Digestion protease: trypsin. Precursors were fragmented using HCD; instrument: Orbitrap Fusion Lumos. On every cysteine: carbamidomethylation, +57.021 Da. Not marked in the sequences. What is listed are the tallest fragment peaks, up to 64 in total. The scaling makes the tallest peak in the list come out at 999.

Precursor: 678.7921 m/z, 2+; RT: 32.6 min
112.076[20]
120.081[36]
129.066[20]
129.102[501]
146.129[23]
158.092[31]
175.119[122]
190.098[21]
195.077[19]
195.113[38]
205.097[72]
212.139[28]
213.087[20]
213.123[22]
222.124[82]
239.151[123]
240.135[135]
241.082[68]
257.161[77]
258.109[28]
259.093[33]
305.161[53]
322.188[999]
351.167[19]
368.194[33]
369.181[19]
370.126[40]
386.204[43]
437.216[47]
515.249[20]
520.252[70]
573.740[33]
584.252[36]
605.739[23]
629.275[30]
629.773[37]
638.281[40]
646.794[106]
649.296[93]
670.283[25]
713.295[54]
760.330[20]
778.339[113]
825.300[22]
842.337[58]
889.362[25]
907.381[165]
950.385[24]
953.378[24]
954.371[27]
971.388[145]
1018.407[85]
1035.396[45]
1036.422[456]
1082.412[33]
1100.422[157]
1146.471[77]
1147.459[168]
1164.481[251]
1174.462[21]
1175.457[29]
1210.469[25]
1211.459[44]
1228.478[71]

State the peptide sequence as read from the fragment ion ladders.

The precursor, m/z 678.7921 with charge state 2+, has neutral mass 1355.570 Da.

The y series goes from the C-terminus, and its starting value is water plus a proton (19.018):
y1 175.119: +156.101 = R
y2 322.188: +147.069 = F
y3 437.216: +115.028 = D
y4 584.252: +147.036 = M(+15.99)
y5 713.295: +129.043 = E
y6 842.337: +129.042 = E
y7 971.388: +129.051 = E
y8 1100.422: +129.034 = E
y9 1228.478: +128.056 = Q
Spacing between the final y ion and MH+: 128.10 = K

From the N-terminus, the b series, with one proton (1.007) as its origin:
b2 257.161: +256.154 = a gap (could be K + Q, in either order)
b3 386.204: +129.043 = E
b4 515.249: +129.045 = E
b(n) 1035.396: +520.147 = a stretch of undetermined residues
MH+ less water exceeds the last b ion by 303.17, corresponding to a gap (could be F + R, in either order)

KQEEEEM[Oxidation]DFR matches; calculated mass 1355.566 Da.

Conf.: very strong
Peak annotations: 175.119 -> y1; 322.188 -> y2; 437.216 -> y3; 584.252 -> y4; 713.295 -> y5; 842.337 -> y6; 971.388 -> y7; 1100.422 -> y8; 1228.478 -> y9; 257.161 -> b2; 386.204 -> b3; 515.249 -> b4; 1035.396 -> b8; 158.092 -> y1-NH3; 305.161 -> y2-NH3; 520.252 -> y4-CH4SO; 649.296 -> y5-CH4SO; 778.339 -> y6-CH4SO; 907.381 -> y7-CH4SO; 953.378 -> y7-H2O; 1036.422 -> y8-CH4SO; 1082.412 -> y8-H2O; 1164.481 -> y9-CH4SO; 1210.469 -> y9-H2O; 1211.459 -> y9-NH3; 605.739 -> y9-H2O++; 239.151 -> b2-H2O; 240.135 -> b2-NH3; 368.194 -> b3-H2O; 369.181 -> b3-NH3; 646.794 -> parent-CH4SO++; 670.283 -> parent-NH3++; 241.082 -> internal EE-H2O; 258.109 -> internal QE; 259.093 -> internal EE; 120.081 -> imm. F